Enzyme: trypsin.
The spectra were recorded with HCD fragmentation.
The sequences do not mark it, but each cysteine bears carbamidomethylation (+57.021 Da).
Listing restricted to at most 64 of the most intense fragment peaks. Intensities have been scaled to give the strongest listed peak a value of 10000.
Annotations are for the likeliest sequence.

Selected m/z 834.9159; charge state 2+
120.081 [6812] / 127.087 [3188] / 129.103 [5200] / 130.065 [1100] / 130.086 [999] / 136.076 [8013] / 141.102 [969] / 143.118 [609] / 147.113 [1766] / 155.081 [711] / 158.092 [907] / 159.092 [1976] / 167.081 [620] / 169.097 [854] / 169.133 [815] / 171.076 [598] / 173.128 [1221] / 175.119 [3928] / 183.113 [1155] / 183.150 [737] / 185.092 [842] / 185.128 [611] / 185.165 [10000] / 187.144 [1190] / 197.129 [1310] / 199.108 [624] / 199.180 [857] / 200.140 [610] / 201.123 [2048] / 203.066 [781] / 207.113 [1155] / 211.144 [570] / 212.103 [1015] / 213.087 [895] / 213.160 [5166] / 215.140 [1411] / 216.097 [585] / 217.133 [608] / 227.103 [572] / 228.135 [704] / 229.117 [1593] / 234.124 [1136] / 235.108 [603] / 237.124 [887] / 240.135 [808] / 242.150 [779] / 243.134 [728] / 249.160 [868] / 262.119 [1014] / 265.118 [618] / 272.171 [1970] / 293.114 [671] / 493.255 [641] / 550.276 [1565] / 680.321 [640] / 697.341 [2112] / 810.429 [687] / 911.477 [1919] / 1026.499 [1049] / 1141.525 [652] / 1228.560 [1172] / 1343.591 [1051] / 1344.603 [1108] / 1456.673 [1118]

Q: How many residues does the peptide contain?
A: The peptide has 15 residues.

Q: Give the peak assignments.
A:
120.081  imm F
158.092  y1-NH3
175.119  y1
185.165  a2
213.160  b2
262.119  internal FGG
493.255  y4
550.276  y5
680.321  y6-NH3
697.341  y6
810.429  y7
911.477  y8
1026.499  y9
1141.525  y10
1228.560  y11
1343.591  y12
1344.603  y12 M+1
1456.673  y13

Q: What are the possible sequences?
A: IVLDSDDTLFGGFNR - 99%